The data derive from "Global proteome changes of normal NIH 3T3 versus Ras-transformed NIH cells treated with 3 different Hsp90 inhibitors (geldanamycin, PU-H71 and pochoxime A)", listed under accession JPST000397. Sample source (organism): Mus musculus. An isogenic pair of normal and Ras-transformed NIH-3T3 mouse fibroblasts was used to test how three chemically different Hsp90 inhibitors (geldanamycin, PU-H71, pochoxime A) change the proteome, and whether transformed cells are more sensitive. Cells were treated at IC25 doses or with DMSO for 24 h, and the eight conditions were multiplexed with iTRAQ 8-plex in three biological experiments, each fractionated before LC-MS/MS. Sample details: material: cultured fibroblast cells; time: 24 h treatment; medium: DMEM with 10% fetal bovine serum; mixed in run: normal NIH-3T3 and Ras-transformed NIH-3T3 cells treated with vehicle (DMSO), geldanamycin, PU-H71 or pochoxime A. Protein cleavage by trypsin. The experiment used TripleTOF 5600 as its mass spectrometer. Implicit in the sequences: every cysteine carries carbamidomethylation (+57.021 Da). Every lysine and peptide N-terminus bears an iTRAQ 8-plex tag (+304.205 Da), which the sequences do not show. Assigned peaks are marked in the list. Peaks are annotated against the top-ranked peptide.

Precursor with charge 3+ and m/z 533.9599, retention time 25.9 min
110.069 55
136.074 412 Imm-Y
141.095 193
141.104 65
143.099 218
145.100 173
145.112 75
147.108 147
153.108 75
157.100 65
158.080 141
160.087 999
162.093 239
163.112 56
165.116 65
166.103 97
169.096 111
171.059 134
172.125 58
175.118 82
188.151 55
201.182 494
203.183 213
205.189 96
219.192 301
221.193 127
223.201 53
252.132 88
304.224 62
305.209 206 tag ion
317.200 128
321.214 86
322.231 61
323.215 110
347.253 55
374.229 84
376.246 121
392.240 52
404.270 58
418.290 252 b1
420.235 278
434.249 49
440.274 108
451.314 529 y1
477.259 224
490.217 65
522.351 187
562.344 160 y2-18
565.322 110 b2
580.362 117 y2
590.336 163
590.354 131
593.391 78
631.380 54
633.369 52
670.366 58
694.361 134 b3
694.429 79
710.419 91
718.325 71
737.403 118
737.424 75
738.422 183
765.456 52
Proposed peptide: IM(ox)EYYEK (0.90)
PTMs: oxidation on M2; Calculated monoisotopic mass: 1598.8476 Da; Mass error: +6.4 ppm; Share of listed intensity explained: 21%; Cleavages seen: 5 of 6; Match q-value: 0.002; Protein's organism: Mus musculus; Precursor neutral mass: 1598.858 Da